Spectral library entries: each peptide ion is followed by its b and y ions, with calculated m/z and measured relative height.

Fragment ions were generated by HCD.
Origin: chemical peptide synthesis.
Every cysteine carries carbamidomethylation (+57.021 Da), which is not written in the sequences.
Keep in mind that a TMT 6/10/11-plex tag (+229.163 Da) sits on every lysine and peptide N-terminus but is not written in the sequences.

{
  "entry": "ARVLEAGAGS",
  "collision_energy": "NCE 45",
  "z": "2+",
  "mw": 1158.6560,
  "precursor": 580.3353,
  "data": [[106.050, 610, "y_1"], [163.071, 790, "y_2"], [234.108, 50, "y_3"], [291.130, 30, "y_4"], [301.207, 220, "b_1"], [362.167, 20, "y_5"], [399.755, 1000, "b_5 2+"], [435.274, 350, "b_6 2+"], [457.308, 170, "b_2"], [463.785, 950, "b_7 2+"], [499.303, 200, "b_8 2+"], [527.814, 110, "b_9 2+"], [556.377, 60, "b_3"], [669.461, 50, "b_4"], [798.503, 230, "b_5"], [859.463, 20, "y_9"], [869.541, 70, "b_6"], [926.562, 230, "b_7"], [997.599, 20, "b_8"]]
}

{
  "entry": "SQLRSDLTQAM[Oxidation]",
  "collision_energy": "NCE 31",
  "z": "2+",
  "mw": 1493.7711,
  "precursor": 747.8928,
  "data": [[166.053, 220, "y_1"], [237.090, 250, "y_2"], [317.202, 80, "b_1"], [365.149, 50, "y_3"], [401.243, 20, "b_5 2+"], [445.261, 120, "b_2"], [458.756, 800, "b_6 2+"], [466.197, 60, "y_4"], [515.298, 130, "b_7 2+"], [558.345, 60, "b_3"], [565.822, 160, "b_8 2+"], [579.281, 40, "y_5"], [629.851, 930, "b_9 2+"], [665.370, 1000, "b_10 2+"], [714.446, 40, "b_4"], [801.478, 20, "b_5"], [916.505, 120, "b_6"], [937.441, 10, "y_8"], [1029.589, 40, "b_7"], [1050.525, 10, "y_9"], [1130.637, 50, "b_8"], [1178.583, 10, "y_10"], [1258.695, 50, "b_9"], [1329.732, 30, "b_10"]]
}

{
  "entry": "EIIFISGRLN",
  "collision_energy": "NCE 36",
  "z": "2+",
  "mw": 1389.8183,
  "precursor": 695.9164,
  "data": [[133.061, 130, "y_1"], [246.145, 130, "y_2"], [359.213, 960, "b_1"], [402.246, 20, "y_3"], [459.267, 50, "y_4"], [472.297, 580, "b_2"], [546.299, 130, "y_5"], [573.348, 1000, "b_8 2+"], [585.381, 560, "b_3"], [629.890, 170, "b_9 2+"], [659.383, 110, "y_6"], [732.449, 540, "b_4"], [806.452, 200, "y_7"], [845.533, 250, "b_5"], [919.536, 180, "y_8"], [932.565, 80, "b_6"], [989.587, 40, "b_7"], [1032.620, 150, "y_9"]]
}

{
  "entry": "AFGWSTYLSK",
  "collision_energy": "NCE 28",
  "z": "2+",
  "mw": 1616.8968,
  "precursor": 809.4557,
  "data": [[301.207, 1000, "b_1"], [376.276, 500, "y_1"], [448.276, 660, "b_2"], [463.308, 790, "y_2"], [505.297, 440, "b_3"], [576.392, 430, "y_3"], [659.356, 50, "y_9 2+"], [691.377, 590, "b_4"], [739.455, 410, "y_4"], [778.409, 380, "b_5"], [840.503, 420, "y_5"], [879.456, 220, "b_6"], [927.535, 660, "y_6"], [1042.520, 230, "b_7"], [1113.614, 190, "y_7"], [1155.604, 280, "b_8"], [1170.636, 390, "y_8"], [1242.636, 160, "b_9"], [1317.704, 400, "y_9"]]
}

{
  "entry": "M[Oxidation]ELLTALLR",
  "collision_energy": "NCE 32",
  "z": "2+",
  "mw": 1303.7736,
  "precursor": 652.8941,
  "data": [[175.119, 1000, "y_1"], [288.203, 60, "y_2"], [377.206, 140, "b_1"], [401.287, 30, "y_3"], [472.324, 80, "y_4"], [506.248, 150, "b_2"], [573.372, 130, "y_5"], [619.332, 120, "b_3"], [686.456, 160, "y_6"], [732.416, 120, "b_4"], [799.540, 330, "y_7"], [833.464, 120, "b_5"], [904.501, 360, "b_6"], [928.583, 400, "y_8"], [1017.585, 370, "b_7"], [1130.669, 170, "b_8"]]
}

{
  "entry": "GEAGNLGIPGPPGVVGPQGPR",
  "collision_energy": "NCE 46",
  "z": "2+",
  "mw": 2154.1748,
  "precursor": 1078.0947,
  "data": [[175.119, 90, "y_1"], [272.172, 100, "y_2"], [287.192, 290, "b_1"], [329.193, 130, "y_3"], [416.234, 710, "b_2"], [457.252, 20, "y_4"], [487.271, 310, "b_3"], [530.799, 10, "y_11 2+"], [544.293, 390, "b_4"], [554.305, 100, "y_5"], [611.326, 150, "y_6"], [658.336, 1000, "b_5"], [710.394, 90, "y_7"], [771.420, 270, "b_6"], [809.463, 30, "y_8"], [828.441, 520, "b_7"], [866.484, 40, "y_9"], [941.525, 60, "b_8"], [963.537, 90, "y_10"], [1060.590, 60, "y_11"], [1095.600, 10, "b_10"], [1117.611, 40, "y_12"], [1214.664, 200, "y_13"], [1384.770, 30, "y_15"]]
}

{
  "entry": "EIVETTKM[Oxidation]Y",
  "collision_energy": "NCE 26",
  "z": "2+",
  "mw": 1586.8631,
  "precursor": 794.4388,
  "data": [[359.213, 1000, "b_1"], [472.297, 820, "b_2"], [571.365, 740, "b_3"], [630.384, 900, "b_7 2+"], [686.374, 190, "y_3"], [700.408, 770, "b_4"], [703.902, 650, "b_8 2+"], [787.422, 820, "y_4"], [801.456, 340, "b_5"], [888.470, 400, "y_5"], [902.503, 230, "b_6"], [1017.512, 470, "y_6"], [1116.581, 490, "y_7"], [1229.665, 360, "y_8"]]
}

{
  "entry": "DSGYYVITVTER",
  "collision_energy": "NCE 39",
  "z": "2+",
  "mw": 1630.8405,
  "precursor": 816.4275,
  "data": [[175.119, 1000, "y_1"], [304.162, 100, "y_2"], [345.197, 520, "b_1"], [405.209, 110, "y_3"], [432.229, 110, "b_2"], [489.251, 260, "b_3"], [504.278, 60, "y_4"], [605.325, 90, "y_5"], [652.314, 580, "b_4"], [718.409, 130, "y_6"], [815.377, 960, "b_5"], [817.478, 110, "y_7"], [914.446, 820, "b_6"], [980.541, 170, "y_8"], [1027.530, 240, "b_7"], [1128.578, 90, "b_8"], [1143.604, 70, "y_9"], [1200.626, 160, "y_10"], [1287.658, 470, "y_11"], [1457.736, 80, "b_11"]]
}

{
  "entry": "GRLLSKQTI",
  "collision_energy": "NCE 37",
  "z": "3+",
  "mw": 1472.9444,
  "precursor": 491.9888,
  "data": [[132.102, 727, "y_1"], [222.150, 1000, "b_2 2+"], [233.150, 909, "y_2"], [278.692, 182, "b_3 2+"], [335.234, 273, "b_4 2+"], [361.208, 91, "y_3"], [378.750, 182, "b_5 2+"], [443.293, 364, "b_2"], [557.379, 818, "b_6 2+"], [621.408, 364, "b_7 2+"], [718.466, 455, "y_4"], [756.493, 273, "b_5"], [805.498, 909, "y_5"], [918.582, 273, "y_6"], [1031.666, 182, "y_7"]]
}

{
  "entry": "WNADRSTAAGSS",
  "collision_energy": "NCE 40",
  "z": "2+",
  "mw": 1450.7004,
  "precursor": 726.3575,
  "data": [[106.050, 160, "y_1"], [193.082, 370, "y_2"], [250.103, 70, "y_3"], [321.140, 50, "y_4"], [392.178, 20, "y_5"], [416.250, 590, "b_1"], [480.248, 90, "b_6 2+"], [530.292, 580, "b_2"], [530.772, 190, "b_7 2+"], [566.291, 210, "b_8 2+"], [601.330, 460, "b_3"], [601.809, 170, "b_9 2+"], [630.320, 200, "b_10 2+"], [673.836, 200, "b_11 2+"], [716.357, 990, "b_4"], [736.358, 1000, "y_8"], [851.385, 100, "y_9"], [922.422, 200, "y_10"], [1036.465, 350, "y_11"], [1060.537, 30, "b_7"], [1131.574, 40, "b_8"]]
}

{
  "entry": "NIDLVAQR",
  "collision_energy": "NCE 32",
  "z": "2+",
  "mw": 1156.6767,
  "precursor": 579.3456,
  "data": [[175.119, 520, "y_1"], [303.178, 50, "y_2"], [344.213, 230, "b_1"], [374.215, 60, "y_3"], [457.297, 120, "b_2"], [473.283, 40, "y_4"], [572.324, 1000, "b_3"], [586.367, 950, "y_5"], [685.408, 500, "b_4"], [701.394, 180, "y_6"], [784.477, 520, "b_5"], [814.478, 200, "y_7"], [855.514, 340, "b_6"], [983.572, 210, "b_7"]]
}

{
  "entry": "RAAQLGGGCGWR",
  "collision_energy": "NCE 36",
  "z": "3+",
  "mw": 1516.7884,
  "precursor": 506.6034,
  "data": [[175.119, 600, "y_1"], [193.639, 60, "b_1 2+"], [229.158, 20, "b_2 2+"], [264.676, 80, "b_3 2+"], [289.629, 50, "y_4 2+"], [318.140, 20, "y_5 2+"], [328.706, 310, "b_4 2+"], [346.650, 20, "y_6 2+"], [361.198, 40, "y_2"], [375.161, 20, "y_7 2+"], [385.248, 110, "b_5 2+"], [386.271, 40, "b_1"], [413.758, 120, "b_6 2+"], [418.220, 160, "y_3"], [442.269, 90, "b_7 2+"], [470.780, 80, "b_8 2+"], [528.346, 210, "b_3"], [550.795, 260, "b_9 2+"], [579.306, 500, "b_10 2+"], [635.272, 120, "y_5"], [656.404, 130, "b_4"], [672.346, 120, "b_11 2+"], [692.293, 290, "y_6"], [749.315, 1000, "y_7"], [769.488, 30, "b_5"], [862.399, 290, "y_8"], [940.553, 30, "b_8"], [990.457, 40, "y_9"], [1061.495, 40, "y_10"], [1132.532, 40, "y_11"], [1157.605, 70, "b_10"]]
}